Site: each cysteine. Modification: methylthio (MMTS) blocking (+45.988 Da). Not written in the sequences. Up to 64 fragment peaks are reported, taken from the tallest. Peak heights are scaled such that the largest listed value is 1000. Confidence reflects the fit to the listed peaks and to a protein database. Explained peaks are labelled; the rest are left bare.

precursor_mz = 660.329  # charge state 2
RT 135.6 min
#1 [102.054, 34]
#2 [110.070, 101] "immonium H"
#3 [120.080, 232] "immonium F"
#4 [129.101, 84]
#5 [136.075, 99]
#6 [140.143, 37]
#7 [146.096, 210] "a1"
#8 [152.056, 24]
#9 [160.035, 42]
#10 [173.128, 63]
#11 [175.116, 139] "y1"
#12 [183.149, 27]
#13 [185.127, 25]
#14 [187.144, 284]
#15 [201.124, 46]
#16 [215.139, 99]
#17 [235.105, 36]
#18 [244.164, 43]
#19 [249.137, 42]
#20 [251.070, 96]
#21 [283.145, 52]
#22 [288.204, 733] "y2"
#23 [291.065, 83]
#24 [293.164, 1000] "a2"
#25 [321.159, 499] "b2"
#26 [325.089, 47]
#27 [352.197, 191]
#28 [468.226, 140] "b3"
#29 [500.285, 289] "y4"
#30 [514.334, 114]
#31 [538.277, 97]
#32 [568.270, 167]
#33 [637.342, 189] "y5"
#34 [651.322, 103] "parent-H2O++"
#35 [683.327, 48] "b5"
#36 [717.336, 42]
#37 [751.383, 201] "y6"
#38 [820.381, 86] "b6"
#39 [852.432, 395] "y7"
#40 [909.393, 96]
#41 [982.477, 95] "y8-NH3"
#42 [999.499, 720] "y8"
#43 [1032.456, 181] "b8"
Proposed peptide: [+26.0157]-FFFTNHPDLR 80%

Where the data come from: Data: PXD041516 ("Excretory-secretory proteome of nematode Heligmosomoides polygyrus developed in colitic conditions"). The analysed material came from Heligmosomoides polygyrus bakeri. Sample conditions: material: excretory-secretory products; time: L4 stage (6 days post infection). Protein digestion was performed with trypsin. Spectra from LTQ Orbitrap Elite.